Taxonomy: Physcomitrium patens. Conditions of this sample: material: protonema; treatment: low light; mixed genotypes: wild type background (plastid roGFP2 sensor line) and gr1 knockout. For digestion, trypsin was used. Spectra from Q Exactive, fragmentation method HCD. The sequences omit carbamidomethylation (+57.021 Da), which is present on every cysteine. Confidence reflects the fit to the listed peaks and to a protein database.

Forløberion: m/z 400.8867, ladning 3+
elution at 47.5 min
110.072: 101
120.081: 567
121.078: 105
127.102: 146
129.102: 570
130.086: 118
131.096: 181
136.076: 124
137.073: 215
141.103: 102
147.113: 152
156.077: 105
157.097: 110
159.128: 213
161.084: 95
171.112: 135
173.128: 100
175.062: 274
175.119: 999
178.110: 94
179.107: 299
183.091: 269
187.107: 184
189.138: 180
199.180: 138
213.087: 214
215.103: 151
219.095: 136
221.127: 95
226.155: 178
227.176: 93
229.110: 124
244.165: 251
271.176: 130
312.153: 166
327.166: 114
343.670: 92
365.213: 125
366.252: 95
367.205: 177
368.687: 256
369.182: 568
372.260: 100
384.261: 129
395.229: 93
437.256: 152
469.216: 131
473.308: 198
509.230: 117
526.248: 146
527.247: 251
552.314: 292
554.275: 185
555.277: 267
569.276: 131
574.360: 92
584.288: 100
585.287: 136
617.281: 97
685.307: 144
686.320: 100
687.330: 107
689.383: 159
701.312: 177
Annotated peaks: 147.113 y1, 244.165 y2, 372.260 y3, 473.308 y4, 574.360 y5, 689.383 y6, 367.205 y10³⁺, 129.102 y1-H2O, 130.086 y1-NH3, 226.155 y2-H2O, 171.112 a2
ID: TPDVVDTTKPK (0.90)
Modifications: none | Chemical formula: C52H89N13O19 | Calculated monoisotopic mass: 1199.6398 Da | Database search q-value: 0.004 | Source protein: leucine--tRNA ligase (LOC112284960, A0A2K1KBL9) | Location: 151-161 | Organism: Physcomitrium patens | Stretches of unproven order: P2-V5